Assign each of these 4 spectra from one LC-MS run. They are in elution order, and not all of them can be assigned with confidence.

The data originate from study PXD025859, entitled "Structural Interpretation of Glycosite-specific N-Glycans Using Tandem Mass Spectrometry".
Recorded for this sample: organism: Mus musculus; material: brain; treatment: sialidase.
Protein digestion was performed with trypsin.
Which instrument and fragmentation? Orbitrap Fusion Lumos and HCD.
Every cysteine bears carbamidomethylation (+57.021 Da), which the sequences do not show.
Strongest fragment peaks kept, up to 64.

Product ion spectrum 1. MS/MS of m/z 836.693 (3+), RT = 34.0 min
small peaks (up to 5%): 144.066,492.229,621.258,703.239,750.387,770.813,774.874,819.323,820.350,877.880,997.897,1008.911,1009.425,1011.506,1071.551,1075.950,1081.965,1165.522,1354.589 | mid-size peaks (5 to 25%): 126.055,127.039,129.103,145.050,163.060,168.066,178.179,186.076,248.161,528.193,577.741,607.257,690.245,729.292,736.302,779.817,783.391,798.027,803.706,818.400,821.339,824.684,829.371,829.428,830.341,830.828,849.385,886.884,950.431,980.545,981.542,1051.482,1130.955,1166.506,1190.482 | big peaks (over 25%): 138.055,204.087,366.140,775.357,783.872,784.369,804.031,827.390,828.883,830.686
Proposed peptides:
* NNNSQQENSSRESPSIEDEDTK - 60%
Ion assignments: 129.103 is y(1)-H2O | 248.161 is y(2) | 492.229 is y(4) | 607.257 is y(5) | 621.258 is b(11)-H2O²⁺ | 729.292 is b(13)-H2O²⁺ | 736.302 is y(6) | 821.339 is b(15)-H2O²⁺ | 830.341 is b(15)²⁺ | 830.686 is parent-H2O³⁺ | 849.385 is y(7) | 877.880 is b(16)-H2O²⁺ | 886.884 is b(16)²⁺ | 1008.911 is b(18)²⁺ | 1130.955 is b(20)²⁺

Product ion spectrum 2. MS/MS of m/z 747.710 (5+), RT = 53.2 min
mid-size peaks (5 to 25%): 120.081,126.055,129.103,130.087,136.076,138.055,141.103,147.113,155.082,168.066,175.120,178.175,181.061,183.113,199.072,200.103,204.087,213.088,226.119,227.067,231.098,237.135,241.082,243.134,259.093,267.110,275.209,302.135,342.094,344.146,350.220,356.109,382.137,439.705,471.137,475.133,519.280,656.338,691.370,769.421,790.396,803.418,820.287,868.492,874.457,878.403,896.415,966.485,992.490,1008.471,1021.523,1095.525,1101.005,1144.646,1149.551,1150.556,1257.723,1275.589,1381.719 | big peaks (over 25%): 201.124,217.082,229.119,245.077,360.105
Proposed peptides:
* DLDEDEDEDEDDVGEHEDDHPGMEVVLHEDKK - 90%
Formula: C151H224N40O69S | Theoretical neutral mass: 3733.4969 Da | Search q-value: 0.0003
Ion assignments: 129.103 is y(1)-H2O | 130.087 is y(1)-NH3 | 147.113 is y(1) | 201.124 is a(2) | 229.119 is b(2) | 275.209 is y(2) | 342.094 is internal-DED-H2O | 344.146 is b(3) | 350.220 is internal-VLH | 360.105 is internal-DED | 382.137 is internal-HED | 475.133 is internal-DEDD | 519.280 is y(4) | 656.338 is y(5) | 691.370 is y(12)²⁺ | 769.421 is y(6) | 868.492 is y(7) | 1101.005 is y(19)²⁺ | 1381.719 is y(12)

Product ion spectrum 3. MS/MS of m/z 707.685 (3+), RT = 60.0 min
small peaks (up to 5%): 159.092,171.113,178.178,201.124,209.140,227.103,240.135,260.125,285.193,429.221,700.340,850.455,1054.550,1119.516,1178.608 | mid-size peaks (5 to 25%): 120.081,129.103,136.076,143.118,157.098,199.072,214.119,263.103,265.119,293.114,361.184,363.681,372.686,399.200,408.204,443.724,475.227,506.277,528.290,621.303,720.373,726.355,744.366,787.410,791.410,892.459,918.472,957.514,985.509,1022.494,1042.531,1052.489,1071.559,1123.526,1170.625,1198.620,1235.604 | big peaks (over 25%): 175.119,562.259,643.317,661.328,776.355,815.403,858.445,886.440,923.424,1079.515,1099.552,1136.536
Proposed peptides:
* RGTGGVDTAAVGGVFDVSNADR - 99%
Formula: C87H141N29O33 | Theoretical neutral mass: 2120.0247 Da | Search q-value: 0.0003
Ion assignments: 120.081 is imm(F) | 129.103 is internal-GV-CO | 143.118 is internal-AV-CO | 157.098 is internal-GV | 171.113 is internal-AV | 175.119 is y(1) | 214.119 is internal-GGV | 263.103 is internal-FD | 361.184 is y(3) | 363.681 is b(8)-H2O²⁺ | 372.686 is b(8)²⁺ | 399.200 is b(9)-H2O²⁺ | 408.204 is b(9)²⁺ | 429.221 is b(5) | 443.724 is b(10)²⁺ | 475.227 is y(4) | 528.290 is b(6) | 562.259 is y(5) | 643.317 is b(7) | 661.328 is y(6) | 726.355 is b(8)-H2O | 744.366 is b(8) | 776.355 is y(7) | 787.410 is a(9) | 815.403 is b(9) | 858.445 is a(10) | 886.440 is b(10) | 923.424 is y(8) | 957.514 is a(11) | 985.509 is b(11) | 1022.494 is y(9) | 1042.531 is b(12) | 1071.559 is a(13) | 1079.515 is y(10) | 1099.552 is b(13) | 1119.516 is y(11)-NH3 | 1136.536 is y(11) | 1170.625 is a(14) | 1198.620 is b(14) | 1235.604 is y(12)

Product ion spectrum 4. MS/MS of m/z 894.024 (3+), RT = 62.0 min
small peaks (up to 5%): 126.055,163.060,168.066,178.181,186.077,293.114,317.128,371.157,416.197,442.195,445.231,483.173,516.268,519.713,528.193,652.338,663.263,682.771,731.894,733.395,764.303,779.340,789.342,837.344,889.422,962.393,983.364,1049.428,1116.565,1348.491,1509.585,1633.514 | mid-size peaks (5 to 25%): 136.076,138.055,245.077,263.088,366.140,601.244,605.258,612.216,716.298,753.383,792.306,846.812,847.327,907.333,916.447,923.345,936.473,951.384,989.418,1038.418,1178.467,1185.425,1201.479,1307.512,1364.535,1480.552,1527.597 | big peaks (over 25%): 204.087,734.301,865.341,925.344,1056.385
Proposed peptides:
* EEEEEEEDEDDDASLYTSSLAM(ox)K - 60%
Ion assignments: 136.076 is imm(Y) | 652.338 is y(6) | 753.383 is y(7) | 916.447 is y(8) | 1116.565 is y(10) | 1633.514 is b(14)-H2O